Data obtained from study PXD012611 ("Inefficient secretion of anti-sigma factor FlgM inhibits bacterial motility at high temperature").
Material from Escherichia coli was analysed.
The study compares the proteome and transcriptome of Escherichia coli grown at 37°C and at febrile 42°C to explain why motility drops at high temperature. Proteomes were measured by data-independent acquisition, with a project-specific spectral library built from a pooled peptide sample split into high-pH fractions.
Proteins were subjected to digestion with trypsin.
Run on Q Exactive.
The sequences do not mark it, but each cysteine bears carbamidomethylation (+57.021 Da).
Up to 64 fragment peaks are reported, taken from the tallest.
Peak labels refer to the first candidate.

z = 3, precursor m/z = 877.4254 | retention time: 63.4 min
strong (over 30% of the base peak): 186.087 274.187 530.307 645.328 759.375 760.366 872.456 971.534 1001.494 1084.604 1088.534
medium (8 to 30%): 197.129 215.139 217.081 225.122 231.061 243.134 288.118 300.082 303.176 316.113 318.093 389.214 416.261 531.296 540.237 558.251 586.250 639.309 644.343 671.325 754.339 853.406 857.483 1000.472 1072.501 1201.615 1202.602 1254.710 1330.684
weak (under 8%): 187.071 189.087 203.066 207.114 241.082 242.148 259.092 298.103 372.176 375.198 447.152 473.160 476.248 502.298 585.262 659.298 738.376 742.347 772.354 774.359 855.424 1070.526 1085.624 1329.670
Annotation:
303.176,y2
416.261,y3
530.307,y4
645.328,y5
759.375,y6
872.456,y7
1001.494,y8
1088.534,y9
1201.615,y10
1329.670,y12
186.087,b2
585.262,b6
742.347,y6-NH3
855.424,y7-NH3
1070.526,y9-H2O
754.339,b8-NH3
187.071,int(EG)
189.087,int(SE-CO)
215.139,int(EI-CO)
217.081,int(SE)
225.122,int(EI-H2O)
242.148,int(LQ)
243.134,int(EI)
288.118,int(TEG)
ID: NANDGISVAQTTEGALSEINN(deam)NLQR 60%; else NANDGISVAQTTEGALSEINNN(deam)LQR 25%; else NANDGISVAQTTEGALSEIN(deam)NNLQR 10%
Too few site-determining ions to place the modification firmly.
Taxon: Escherichia coli